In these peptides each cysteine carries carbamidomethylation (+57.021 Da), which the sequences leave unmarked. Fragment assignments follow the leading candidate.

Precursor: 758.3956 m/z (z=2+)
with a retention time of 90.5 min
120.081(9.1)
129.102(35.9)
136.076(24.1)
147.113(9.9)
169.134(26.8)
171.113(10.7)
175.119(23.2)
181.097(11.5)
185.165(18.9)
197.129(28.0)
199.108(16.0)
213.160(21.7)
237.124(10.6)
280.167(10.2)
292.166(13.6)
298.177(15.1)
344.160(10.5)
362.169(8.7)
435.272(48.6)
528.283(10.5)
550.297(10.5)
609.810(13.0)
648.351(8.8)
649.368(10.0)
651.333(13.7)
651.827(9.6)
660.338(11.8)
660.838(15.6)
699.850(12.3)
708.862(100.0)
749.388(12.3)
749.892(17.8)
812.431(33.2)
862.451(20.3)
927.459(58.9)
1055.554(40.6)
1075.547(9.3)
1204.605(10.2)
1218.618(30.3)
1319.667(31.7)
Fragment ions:
- 708.86: y11++
- 927.46: y7+
- 435.27: y3+
- 1055.55: y8+
- 812.43: y6+
- 1319.67: y10+
- 1218.62: y9+
- 197.13: b2+
- 169.13: a2+
- 136.08: Imm-Y
- 175.12: y1+
- 749.89: precursor-H2O++ isotope
- 199.11: int PT
- 660.84: y10++ isotope
- 298.18: b3+
- 651.33: y10-H2O++
- 292.17: int YK
- 609.81: y9++
- 749.39: precursor-H2O++
- 660.34: y10++
- 181.10: int PT-H2O
- 171.11: int PT-CO
- 344.16: int PTY-H2O
- 550.30: y4+
- 528.28: y8++
- 280.17: b3-H2O+
- 649.37: y5+
- 651.83: y10-NH3++
- 120.08: Imm-F
- 362.17: int PTY
Likeliest peptide: VPTYKDYVDLFR
Match confidence: very strong, 99%
Modified residues: none; Elemental formula: C72H106N16O20; Calculated monoisotopic mass: 1514.7769 Da; Mass error: -0.2 ppm; Backbone bonds with an ion: 10 of 11; Organism: Homo sapiens; Observed mass: 1514.777 Da; Order not fixed by the main ion series: L10-F11

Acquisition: Material from Homo sapiens was analysed. Sample details: treatment: SP1 motif DNA; method: label-free. Digestion protease: trypsin. Fragmentation was carried out by HCD.